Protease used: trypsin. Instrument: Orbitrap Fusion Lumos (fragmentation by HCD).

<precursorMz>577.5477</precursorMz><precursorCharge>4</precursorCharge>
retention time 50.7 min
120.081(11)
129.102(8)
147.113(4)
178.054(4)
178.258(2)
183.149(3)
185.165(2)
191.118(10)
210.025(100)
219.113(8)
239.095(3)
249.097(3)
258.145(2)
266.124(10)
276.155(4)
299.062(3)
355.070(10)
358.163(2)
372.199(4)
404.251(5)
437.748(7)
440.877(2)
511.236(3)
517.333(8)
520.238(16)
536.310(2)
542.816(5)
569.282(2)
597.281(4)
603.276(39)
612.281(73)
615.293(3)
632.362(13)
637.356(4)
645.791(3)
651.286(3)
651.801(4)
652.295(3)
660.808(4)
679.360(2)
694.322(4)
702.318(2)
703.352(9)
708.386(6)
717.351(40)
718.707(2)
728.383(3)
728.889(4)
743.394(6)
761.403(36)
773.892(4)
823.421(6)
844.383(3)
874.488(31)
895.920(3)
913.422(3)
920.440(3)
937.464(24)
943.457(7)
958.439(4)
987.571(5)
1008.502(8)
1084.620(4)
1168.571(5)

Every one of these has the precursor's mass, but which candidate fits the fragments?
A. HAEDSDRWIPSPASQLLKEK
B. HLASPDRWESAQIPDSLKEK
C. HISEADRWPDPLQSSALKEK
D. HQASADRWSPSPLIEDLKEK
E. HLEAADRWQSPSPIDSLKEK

Best fit: D
Matched ions (b and y): 5 for A, 5 for B, 5 for C, 19 for D and 5 for E.

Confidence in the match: 99%
Peak labels:
m/z 129.102: y1-H2O
m/z 147.113: y1
m/z 249.097: b2-NH3
m/z 258.145: y2-H2O
m/z 266.124: b2
m/z 276.155: y2
m/z 358.163: int(IED)
m/z 372.199: y6-H2O 2+
m/z 404.251: y3
m/z 437.748: y7 2+
m/z 440.877: b12 3+
m/z 511.236: b9-H2O 2+
m/z 517.333: y4
m/z 520.238: b9 2+
m/z 542.816: y9 2+
m/z 603.276: b11-H2O 2+
m/z 612.281: b11 2+
m/z 632.362: y5
m/z 637.356: int(PSPLIE)
m/z 651.801: b12-H2O 2+
m/z 652.295: b12-NH3 2+
m/z 660.808: b12 2+
m/z 717.351: b13 2+
m/z 743.394: y6-H2O
m/z 761.403: y6
m/z 773.892: b14 2+
m/z 874.488: y7
m/z 895.920: b16 2+
m/z 943.457: b17-H2O 2+
m/z 987.571: y8
m/z 1084.620: y9